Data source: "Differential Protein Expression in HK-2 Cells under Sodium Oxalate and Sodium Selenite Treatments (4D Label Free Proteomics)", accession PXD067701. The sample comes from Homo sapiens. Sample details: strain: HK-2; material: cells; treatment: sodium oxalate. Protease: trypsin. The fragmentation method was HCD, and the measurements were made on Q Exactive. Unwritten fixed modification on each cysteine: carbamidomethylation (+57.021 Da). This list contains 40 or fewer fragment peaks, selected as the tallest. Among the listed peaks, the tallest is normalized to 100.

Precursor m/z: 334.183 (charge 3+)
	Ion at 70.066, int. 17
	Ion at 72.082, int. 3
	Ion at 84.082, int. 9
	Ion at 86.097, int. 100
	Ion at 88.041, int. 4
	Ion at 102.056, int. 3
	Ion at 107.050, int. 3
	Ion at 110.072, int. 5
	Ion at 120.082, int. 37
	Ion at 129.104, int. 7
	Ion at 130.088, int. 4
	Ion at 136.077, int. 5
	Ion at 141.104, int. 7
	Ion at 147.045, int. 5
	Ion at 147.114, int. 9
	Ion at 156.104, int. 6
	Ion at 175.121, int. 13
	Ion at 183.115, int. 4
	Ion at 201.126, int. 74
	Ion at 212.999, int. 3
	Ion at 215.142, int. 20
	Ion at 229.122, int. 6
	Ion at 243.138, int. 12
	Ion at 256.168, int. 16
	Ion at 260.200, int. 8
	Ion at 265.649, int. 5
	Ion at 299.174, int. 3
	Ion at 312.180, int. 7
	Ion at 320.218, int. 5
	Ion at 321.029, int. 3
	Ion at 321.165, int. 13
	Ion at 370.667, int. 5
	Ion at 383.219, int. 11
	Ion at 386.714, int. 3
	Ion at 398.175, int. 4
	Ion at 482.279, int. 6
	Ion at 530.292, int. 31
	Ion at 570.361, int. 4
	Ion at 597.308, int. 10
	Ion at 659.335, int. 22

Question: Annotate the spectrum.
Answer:
immonium L/I 86.10
a1 88.04
immonium E 102.06
immonium H 110.07
immonium F 120.08
y1 175.12
a2 201.13
internal IE-CO 215.14
b2 229.12
internal IE 243.14
y4^2+ 265.65
y2 312.18
y5-H2O^2+ 321.17
y3 383.22
y6^2+ 386.71
y4 530.29
y5 659.34

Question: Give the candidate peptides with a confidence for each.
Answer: DIIEFAHR, confident, 99%

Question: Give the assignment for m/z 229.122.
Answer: m/z 229.122 = b2; the first 2 residues (DI), charge 1+.